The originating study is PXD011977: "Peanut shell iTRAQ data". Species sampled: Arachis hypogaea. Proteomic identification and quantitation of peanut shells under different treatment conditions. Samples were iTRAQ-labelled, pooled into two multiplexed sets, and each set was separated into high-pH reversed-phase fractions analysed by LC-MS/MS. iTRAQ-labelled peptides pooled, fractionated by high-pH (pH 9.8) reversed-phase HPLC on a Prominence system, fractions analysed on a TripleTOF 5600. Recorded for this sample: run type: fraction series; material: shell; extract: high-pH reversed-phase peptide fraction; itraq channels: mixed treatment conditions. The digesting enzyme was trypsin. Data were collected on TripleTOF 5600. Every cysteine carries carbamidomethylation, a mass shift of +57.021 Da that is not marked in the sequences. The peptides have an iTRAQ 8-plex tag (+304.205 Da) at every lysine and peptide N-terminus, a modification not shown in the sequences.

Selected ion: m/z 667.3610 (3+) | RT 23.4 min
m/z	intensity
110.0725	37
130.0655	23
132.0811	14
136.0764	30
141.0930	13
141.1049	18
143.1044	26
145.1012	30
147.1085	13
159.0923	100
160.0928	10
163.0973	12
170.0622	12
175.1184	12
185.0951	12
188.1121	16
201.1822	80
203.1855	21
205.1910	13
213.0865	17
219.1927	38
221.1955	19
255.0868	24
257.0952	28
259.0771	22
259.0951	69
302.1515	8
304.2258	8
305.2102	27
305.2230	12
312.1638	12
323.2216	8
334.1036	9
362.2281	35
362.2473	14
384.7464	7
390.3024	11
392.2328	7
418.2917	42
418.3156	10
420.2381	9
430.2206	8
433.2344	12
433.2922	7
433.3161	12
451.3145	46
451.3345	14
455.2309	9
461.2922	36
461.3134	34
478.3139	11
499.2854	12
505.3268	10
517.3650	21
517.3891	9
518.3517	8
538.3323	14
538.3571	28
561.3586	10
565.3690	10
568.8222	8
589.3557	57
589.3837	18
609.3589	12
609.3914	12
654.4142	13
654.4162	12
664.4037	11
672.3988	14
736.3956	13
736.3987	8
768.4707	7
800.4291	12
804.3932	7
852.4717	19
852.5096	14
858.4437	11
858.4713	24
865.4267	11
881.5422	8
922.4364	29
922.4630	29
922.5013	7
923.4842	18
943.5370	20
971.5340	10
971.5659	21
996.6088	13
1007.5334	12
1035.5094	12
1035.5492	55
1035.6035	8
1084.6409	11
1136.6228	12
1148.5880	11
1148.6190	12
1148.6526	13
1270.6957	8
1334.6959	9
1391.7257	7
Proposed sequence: GVQM[Oxidation]EGLLWGASK
Confidence: near certain, 99%
Mods: oxidation on M4
Chemical formula: C75[13C]14H146N22[15N]2O25S
Mass error: -20.5 ppm
Peak assignments: 451.31 -> y1 +K; 538.36 -> y2 +S; 609.39 -> y3 +A; 852.47 -> y5 +WG; 362.23 -> b1 +G; 461.29 -> b2 +V; 589.36 -> b3 +Q; 736.40 -> b4 +M[Oxidation]; 865.43 -> b5 +E; 922.46 -> b6 +G; 1035.55 -> b7 +L; 1148.62 -> b8 +L; 1334.70 -> b9 +W; 1391.73 -> b10 +G; 971.53 -> b7-CH4SO; 1270.70 -> b9-CH4SO; 433.32 -> a2; 561.36 -> a3; 334.10 -> internal-M[Oxidation]EG; 159.09 -> imm W; 305.21 -> intact tag